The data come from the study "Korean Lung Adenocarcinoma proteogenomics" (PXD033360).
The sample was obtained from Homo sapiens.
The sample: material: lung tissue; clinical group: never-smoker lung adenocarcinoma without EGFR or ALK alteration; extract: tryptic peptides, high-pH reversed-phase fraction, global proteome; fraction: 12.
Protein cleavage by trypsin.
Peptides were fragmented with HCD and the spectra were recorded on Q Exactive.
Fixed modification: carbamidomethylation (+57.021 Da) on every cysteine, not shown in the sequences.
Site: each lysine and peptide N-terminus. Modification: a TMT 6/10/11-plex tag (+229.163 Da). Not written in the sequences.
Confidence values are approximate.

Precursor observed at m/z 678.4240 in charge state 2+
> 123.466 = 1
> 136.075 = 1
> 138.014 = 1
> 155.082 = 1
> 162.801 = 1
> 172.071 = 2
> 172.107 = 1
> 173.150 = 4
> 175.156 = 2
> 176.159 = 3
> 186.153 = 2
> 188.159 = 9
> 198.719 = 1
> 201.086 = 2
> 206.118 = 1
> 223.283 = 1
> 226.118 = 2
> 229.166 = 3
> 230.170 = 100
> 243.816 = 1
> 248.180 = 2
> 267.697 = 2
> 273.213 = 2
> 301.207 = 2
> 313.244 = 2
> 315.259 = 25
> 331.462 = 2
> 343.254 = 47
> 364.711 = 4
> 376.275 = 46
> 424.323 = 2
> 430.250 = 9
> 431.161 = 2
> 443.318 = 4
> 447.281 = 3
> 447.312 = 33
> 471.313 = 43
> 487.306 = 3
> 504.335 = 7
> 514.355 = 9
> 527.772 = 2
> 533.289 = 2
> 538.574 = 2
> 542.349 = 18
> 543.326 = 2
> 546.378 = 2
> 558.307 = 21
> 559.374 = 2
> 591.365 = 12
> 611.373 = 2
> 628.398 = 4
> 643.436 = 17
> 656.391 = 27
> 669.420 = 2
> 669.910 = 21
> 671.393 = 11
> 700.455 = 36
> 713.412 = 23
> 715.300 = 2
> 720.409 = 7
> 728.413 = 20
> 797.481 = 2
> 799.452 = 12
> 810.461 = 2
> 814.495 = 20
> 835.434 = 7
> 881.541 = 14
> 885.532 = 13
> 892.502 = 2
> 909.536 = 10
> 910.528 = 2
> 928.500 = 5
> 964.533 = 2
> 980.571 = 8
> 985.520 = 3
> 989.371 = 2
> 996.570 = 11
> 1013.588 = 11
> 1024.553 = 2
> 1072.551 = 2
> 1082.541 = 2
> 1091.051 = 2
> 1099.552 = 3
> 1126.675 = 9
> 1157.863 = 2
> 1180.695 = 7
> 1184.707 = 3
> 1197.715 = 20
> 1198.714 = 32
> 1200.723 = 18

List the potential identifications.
{"LQANGPVAK": "confident"}

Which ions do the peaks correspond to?
internal GP: 155.082
internal NG: 172.071
intact tag: 230.170
a1: 315.259
b1: 343.254
y1: 376.275
a2: 443.318
y2: 447.312
b2: 471.313
a3: 514.355
b3: 542.349
y3: 546.378
a4: 628.398
y4: 643.436
b4: 656.391
precursor-H2O(2+): 669.420
precursor-NH3(2+): 669.910
y5: 700.455
b5: 713.412
b6: 810.461
y6: 814.495
a7: 881.541
y7: 885.532
b7-NH3: 892.502
b7: 909.536
b8: 980.571
y8-NH3: 996.570
y8: 1013.588
Probably mixed in: AEQLGAEGNVDESQK [z=3] - b2 430.250, y2 504.335, b3 558.307, y3 591.365, b4 671.393, y4 720.409, b5 728.413, b6 799.452, y5 835.434, b8 985.520, b9 1099.552